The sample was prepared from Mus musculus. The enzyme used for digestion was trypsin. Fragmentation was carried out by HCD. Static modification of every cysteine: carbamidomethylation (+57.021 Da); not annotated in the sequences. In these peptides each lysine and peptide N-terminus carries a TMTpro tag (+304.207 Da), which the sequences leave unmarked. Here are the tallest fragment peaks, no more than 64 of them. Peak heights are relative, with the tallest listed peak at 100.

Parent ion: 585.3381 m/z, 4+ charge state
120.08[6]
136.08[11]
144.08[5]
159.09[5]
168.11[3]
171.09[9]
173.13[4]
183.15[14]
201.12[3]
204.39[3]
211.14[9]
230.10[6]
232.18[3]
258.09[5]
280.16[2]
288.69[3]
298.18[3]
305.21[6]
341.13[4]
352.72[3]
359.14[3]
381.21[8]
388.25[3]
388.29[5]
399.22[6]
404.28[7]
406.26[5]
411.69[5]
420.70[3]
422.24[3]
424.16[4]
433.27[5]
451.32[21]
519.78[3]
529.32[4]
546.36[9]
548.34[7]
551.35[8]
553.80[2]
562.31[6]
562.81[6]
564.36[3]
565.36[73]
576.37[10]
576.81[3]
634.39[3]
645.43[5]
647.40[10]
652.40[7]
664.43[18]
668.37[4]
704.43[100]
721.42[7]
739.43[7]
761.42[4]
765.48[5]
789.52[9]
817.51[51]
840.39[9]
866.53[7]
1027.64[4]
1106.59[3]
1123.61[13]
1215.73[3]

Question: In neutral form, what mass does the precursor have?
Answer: 2337.323 Da, i.e. (m/z − 1.00728) × 4.

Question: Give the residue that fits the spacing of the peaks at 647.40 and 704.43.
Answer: The separation is 57.03, consistent with glycine (G) at residue mass 57.02.

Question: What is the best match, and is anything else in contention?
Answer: TLGAGLPISTPCTTVNK (prob. 0.99)

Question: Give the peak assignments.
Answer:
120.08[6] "?"
136.08[11] "?"
144.08[5] "?"
159.09[5] "?"
168.11[3] "?"
171.09[9] "?"
173.13[4] "internal IS-CO"
183.15[14] "internal LP-CO"
201.12[3] "internal IS"
204.39[3] "?"
211.14[9] "internal LP"
230.10[6] "internal PC-CO"
232.18[3] "?"
258.09[5] "internal PC"
280.16[2] "internal PIS-H2O"
288.69[3] "?"
298.18[3] "internal PIS"
305.21[6] "cleaved tag"
341.13[4] "internal TPC-H2O"
352.72[3] "?"
359.14[3] "internal TPC"
381.21[8] "?"
388.25[3] "?"
388.29[5] "?"
399.22[6] "internal PIST"
404.28[7] "?"
406.26[5] "b1+"
411.69[5] "?"
420.70[3] "?"
422.24[3] "?"
424.16[4] "?"
433.27[5] "?"
451.32[21] "y1+"
519.78[3] "?"
529.32[4] "?"
546.36[9] "?"
548.34[7] "y2-NH3+"
551.35[8] "?"
553.80[2] "?"
562.31[6] "y7++"
562.81[6] "y7++ 13C"
564.36[3] "?"
565.36[73] "y2+"
576.37[10] "b3+"
576.81[3] "?"
634.39[3] "?"
645.43[5] "?"
647.40[10] "b4+"
652.40[7] "?"
664.43[18] "y3+"
668.37[4] "?"
704.43[100] "b5+"
721.42[7] "?"
739.43[7] "?"
761.42[4] "y11++"
765.48[5] "y4+"
789.52[9] "a6+"
817.51[51] "b6+"
840.39[9] "?"
866.53[7] "y5+"
1027.64[4] "b8+"
1106.59[3] "y7-NH3+"
1123.61[13] "y7+"
1215.73[3] "b10+"

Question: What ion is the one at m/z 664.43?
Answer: At m/z 664.43 the ion is y3+, which denotes the last 3 residues (VNK), charge 1+.